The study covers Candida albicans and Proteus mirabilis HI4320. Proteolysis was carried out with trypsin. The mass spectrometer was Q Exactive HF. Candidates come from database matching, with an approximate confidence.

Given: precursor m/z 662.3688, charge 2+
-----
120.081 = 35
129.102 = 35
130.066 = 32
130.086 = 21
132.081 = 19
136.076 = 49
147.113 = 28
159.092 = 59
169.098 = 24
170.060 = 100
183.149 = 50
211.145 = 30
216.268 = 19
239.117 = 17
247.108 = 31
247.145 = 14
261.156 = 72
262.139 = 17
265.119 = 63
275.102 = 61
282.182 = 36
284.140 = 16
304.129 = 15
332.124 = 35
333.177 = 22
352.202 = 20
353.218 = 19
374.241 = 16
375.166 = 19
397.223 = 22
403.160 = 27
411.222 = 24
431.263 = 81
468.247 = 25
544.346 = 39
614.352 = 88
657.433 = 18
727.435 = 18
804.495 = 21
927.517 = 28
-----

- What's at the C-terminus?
  Lysine, symbol K.

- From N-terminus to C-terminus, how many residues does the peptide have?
  12 residues.

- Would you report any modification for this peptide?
  No modification to report.

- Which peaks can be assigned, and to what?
  147.11 → y1 +K
262.14 → y2 +D
333.18 → y3 +A
614.35 → y6 +PAL
727.44 → y7 +L
927.52 → y9 +AE
284.14 → b2 +WP
397.22 → b3 +L
129.10 → y1-H2O
130.09 → y1-NH3
282.18 → int. PLA
353.22 → int. PALA
411.22 → int. PLAE
468.25 → int. PALAD
159.09 → imm(W)

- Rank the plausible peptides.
  WPLAELPALADK - confident, 98%
Probably mixed in: EYGAVFLIGIGGK (2+), giving y3 261.16, y4 374.24, y5 431.26, y6 544.35, y7 657.43, y8 804.50